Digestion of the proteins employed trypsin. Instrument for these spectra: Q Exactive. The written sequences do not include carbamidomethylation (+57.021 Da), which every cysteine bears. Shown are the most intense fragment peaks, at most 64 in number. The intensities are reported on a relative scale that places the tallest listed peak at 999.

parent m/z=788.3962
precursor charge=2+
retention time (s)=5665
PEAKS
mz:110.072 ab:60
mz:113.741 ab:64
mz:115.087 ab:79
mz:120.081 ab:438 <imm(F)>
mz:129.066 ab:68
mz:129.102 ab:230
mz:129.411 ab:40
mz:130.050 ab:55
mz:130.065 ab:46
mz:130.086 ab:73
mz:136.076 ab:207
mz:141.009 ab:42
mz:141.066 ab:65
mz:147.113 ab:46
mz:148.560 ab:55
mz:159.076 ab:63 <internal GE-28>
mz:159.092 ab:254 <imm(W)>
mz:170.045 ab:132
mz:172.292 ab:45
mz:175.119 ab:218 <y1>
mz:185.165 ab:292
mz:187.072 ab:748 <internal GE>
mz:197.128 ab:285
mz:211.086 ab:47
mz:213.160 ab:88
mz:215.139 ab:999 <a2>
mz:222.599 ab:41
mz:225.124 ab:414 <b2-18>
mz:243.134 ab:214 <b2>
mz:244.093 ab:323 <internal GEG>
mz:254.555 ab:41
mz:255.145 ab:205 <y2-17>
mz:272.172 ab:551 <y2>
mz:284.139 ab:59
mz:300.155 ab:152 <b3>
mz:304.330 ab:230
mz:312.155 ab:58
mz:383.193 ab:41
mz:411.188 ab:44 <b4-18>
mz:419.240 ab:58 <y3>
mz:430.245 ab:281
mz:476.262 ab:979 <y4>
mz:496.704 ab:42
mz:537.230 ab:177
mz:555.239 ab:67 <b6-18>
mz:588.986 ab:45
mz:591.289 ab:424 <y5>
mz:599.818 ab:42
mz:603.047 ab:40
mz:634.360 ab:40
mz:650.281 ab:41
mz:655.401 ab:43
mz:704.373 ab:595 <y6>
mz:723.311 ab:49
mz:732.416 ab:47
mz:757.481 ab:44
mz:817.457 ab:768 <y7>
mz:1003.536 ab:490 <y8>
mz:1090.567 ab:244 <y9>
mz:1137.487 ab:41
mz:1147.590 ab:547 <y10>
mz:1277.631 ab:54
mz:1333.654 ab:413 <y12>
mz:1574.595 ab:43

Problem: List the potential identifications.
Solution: {"ELGEGSWLLDGFPR": "confident"}

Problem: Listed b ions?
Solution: b2 and b3.

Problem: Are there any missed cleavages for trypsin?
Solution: No missed cleavages.